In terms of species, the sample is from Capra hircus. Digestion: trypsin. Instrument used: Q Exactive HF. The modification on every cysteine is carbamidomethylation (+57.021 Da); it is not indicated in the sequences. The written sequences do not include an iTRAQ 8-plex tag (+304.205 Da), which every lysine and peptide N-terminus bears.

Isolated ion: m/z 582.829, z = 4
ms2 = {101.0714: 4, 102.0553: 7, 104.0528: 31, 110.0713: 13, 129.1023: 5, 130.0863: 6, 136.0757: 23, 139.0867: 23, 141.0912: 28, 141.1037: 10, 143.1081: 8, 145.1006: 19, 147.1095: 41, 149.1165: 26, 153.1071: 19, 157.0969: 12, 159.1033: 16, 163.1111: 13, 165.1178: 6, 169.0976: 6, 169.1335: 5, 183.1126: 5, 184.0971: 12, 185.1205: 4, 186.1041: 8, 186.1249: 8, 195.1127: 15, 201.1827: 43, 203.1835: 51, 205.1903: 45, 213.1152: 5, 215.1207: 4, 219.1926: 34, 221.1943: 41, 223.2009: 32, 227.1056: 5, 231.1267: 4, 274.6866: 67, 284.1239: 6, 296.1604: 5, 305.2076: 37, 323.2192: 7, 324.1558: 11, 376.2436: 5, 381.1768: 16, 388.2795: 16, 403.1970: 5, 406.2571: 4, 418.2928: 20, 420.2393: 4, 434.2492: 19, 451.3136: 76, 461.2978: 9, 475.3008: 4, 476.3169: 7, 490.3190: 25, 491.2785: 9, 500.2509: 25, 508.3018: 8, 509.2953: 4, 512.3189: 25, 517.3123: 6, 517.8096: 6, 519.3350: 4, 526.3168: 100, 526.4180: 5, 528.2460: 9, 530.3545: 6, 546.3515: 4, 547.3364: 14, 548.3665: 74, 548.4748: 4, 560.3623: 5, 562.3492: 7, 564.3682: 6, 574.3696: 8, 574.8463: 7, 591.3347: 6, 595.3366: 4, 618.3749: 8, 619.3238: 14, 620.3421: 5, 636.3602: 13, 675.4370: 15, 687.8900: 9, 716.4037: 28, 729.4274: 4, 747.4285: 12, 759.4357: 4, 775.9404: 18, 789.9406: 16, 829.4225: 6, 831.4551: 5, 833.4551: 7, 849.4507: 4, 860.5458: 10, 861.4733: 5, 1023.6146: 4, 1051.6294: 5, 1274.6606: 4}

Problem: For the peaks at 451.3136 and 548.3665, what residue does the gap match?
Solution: Here the gap is 97.0529, a match for proline (P) with its residue mass of 97.0528.

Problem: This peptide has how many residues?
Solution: A total of 13 residues.

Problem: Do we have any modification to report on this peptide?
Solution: No modification to report.

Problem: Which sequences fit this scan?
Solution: EGQKPPEGFMAPK (prob. 0.99)

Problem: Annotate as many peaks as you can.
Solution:
- 451.3136: y1
- 548.3665: y2
- 274.6866: y2(2+)
- 434.2492: b1
- 491.2785: b2
- 619.3238: b3
- 1051.6294: b4
- 526.3168: b4(2+)
- 574.8463: b5(2+)
- 687.8900: b7(2+)
- 716.4037: b8(2+)
- 789.9406: b9(2+)
- 530.3545: y2-18
- 517.3123: b4-18(2+)
- 517.8096: b4-17(2+)
- 406.2571: a1
- 591.3347: a3
- 284.1239: internal PEG
- 381.1768: internal PPEG
- 101.0714: Imm-Q
- 102.0553: Imm-E
- 104.0528: Imm-M
- 305.2076: cleaved tag

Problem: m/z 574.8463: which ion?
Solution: Peak m/z 574.8463 -> b5(2+): the first 5 residues (EGQKP), charge 2+.

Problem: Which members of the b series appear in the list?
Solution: b1, b2, b3, b4, b5, b7, b8 and b9.